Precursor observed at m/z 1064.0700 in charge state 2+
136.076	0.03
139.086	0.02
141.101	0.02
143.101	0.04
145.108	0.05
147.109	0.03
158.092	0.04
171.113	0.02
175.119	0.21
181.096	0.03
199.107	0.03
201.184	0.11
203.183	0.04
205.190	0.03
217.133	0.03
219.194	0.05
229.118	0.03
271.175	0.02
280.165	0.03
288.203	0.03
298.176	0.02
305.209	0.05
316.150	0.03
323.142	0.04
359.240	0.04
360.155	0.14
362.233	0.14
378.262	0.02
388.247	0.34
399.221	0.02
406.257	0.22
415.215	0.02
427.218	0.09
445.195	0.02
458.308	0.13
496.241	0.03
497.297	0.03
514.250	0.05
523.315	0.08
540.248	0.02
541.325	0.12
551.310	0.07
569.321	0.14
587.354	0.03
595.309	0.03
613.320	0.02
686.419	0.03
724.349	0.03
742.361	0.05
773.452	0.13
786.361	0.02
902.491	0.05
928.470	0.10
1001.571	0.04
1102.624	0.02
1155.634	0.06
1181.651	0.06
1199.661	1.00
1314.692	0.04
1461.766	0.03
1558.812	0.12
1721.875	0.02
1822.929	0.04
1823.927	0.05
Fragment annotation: y1 175.119; y2 288.203; y3 359.240; y4 458.308; y5 587.354; y6 686.419; y7 773.452; y8 902.491; y9 1001.571; y11 1199.661; y12 1314.692; y13 1461.766; y14 1558.812; y15 1721.875; b1 406.257; b2 569.321; b5 928.470; y1-NH3 158.092; y2-NH3 271.175; y11-H2O 1181.651; b2-H2O 551.310; a1 378.262; a2 541.325; int. VA 171.113; int. PT-H2O 181.096; int. PT 199.107; int. VE 229.118; int. PTV-H2O 280.165; int. PTV 298.176; int. VES 316.150; int. PFD 360.155; int. VQ[+0.9840]VA 399.221; int. PTVE 427.218; int. ESVQ[+0.9840] 445.195; int. PTVES 514.250; int. PTVESV 613.320; Y immonium 136.076
Rank 1: [+304.2054]-TYPFDPTVESVQ[+0.9840]VALR (prob. 0.99)
Modified residues: an iTRAQ 8-plex tag on the N-terminus and deamidation on Q12 | Formula: C90[13C]7H151N22[15N]O30 | Theoretical neutral mass: 2126.1202 Da | Matched intensity: 69% | Cleavages seen: 14 of 15 | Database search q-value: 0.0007 | Taxon: Phaeodactylum tricornutum | Neutral mass: 2126.125 Da | Order taken from the database: P6-T7

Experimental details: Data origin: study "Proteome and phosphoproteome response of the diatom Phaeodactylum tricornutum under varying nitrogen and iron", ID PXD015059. The biological source of the sample is Phaeodactylum tricornutum. Experimental condition: material: cells. Protease: trypsin. Instrument for these spectra: LTQ Orbitrap Velos.